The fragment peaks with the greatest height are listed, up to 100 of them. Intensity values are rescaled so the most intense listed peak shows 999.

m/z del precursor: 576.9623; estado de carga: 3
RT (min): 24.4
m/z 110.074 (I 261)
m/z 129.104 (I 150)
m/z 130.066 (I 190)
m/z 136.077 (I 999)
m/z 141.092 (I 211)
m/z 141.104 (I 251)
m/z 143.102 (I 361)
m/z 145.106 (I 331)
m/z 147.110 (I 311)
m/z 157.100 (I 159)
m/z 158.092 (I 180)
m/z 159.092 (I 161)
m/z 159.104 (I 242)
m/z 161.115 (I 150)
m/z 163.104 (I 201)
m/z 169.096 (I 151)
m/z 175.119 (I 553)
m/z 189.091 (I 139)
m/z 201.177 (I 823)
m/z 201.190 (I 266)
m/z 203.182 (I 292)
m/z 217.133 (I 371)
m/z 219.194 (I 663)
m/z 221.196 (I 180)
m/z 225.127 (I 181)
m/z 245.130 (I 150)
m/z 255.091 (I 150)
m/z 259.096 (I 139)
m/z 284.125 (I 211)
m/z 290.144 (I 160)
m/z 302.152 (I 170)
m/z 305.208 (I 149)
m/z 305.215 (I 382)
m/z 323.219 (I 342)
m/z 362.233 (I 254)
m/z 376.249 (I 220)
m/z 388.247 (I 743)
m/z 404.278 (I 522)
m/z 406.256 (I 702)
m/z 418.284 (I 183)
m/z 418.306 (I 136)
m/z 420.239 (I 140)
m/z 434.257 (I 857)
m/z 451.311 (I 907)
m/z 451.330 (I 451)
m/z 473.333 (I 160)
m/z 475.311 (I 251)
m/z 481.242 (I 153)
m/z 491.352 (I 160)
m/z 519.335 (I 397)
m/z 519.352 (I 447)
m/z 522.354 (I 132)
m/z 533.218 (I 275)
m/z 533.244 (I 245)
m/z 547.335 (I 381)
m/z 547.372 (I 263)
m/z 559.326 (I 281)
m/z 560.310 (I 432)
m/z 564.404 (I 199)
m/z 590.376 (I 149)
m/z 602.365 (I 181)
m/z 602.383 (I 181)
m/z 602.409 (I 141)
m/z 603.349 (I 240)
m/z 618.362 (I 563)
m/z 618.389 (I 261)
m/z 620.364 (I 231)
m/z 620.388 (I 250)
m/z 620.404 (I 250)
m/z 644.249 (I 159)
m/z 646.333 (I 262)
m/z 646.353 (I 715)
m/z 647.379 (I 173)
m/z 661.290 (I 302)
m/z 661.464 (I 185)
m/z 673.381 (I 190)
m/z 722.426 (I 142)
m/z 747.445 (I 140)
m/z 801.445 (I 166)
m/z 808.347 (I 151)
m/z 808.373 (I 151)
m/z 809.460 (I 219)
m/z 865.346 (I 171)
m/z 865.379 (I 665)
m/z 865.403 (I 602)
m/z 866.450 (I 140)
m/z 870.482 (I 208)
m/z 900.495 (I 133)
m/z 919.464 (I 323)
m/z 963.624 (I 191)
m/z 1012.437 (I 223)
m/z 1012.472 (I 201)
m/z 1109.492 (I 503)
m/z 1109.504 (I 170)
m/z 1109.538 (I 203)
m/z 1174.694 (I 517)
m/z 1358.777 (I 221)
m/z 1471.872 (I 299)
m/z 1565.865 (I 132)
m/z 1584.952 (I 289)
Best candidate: [iTRAQ8plex]-TLTPFGFQNEDR
Assignment confidence: 0.90
Elemental formula: C70[13C]7H117N20[15N]O24
Theoretical neutral mass: 1727.8786 Da
Explained intensity: 14%
Cleavages seen: 9 of 11
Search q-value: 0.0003
Source protein: Probable glutamyl endopeptidase, chloroplastic (Ahy_A06g027117, A0A445CMP0)
Protein positions: 859-870
Taxon: Arachis hypogaea
Peak identities: b1 = 406.26 | y7 = 865.38 | y1 = 175.12 | b2 = 519.35 | y5 = 661.29 | b3 = 620.39 | y8 = 1012.44 | b3-H2O = 602.38 | y1-NH3 = 158.09 | y9 = 1109.50 | a2 = 491.35 | y2 = 290.14 | y6 = 808.35

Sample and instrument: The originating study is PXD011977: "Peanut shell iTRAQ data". Source organism: Arachis hypogaea. Conditions of this sample: run type: fraction series; material: shell; extract: high-pH reversed-phase peptide fraction; itraq channels: mixed treatment conditions. Proteins were cut into peptides with trypsin. Recorded on TripleTOF 5600.